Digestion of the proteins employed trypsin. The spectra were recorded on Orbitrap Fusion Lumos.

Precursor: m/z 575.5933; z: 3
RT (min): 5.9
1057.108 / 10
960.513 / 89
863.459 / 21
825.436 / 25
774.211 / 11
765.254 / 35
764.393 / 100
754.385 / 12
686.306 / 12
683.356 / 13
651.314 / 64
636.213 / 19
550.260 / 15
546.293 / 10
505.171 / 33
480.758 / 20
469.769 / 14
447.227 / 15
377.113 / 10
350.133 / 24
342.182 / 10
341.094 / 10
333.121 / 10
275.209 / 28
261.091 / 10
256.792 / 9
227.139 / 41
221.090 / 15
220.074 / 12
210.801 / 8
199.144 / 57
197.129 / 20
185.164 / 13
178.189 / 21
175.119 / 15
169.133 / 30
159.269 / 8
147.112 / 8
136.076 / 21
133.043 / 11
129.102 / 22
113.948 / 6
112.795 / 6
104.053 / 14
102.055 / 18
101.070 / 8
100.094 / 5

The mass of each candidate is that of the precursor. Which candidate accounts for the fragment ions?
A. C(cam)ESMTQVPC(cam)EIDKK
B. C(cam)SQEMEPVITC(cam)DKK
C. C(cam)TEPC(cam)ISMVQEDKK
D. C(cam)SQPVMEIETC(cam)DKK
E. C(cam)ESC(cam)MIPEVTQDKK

C(cam)SQEMEPVITC(cam)DKK, candidate B.

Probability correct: 0.99
Peaks accounted for:
  764.39 y6
  960.51 y8
  651.31 y5
  765.25 b6
  505.17 b4
  169.13 int PV-CO
  275.21 y2
  129.10 y1-H2O
  863.46 y7
  197.13 int PV
  480.76 y8++
  636.21 b5
  102.06 imm(E)
  550.26 y4
  104.05 imm(M)
  220.07 a2
  133.04 a1
  377.11 int TC(cam)D
  261.09 int EM
  147.11 y1
  101.07 imm(Q)